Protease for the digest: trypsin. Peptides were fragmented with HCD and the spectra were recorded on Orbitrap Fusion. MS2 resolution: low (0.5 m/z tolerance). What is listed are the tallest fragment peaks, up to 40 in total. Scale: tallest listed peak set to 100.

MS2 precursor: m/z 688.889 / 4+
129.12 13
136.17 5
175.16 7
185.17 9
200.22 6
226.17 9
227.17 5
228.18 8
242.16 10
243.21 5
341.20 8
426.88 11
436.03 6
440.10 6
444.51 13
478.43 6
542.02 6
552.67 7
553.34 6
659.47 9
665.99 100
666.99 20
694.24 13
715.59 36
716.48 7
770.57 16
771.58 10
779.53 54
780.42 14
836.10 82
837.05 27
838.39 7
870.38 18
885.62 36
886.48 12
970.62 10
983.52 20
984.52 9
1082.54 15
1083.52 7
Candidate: no confident match
Precursor neutral mass: 2751.527 Da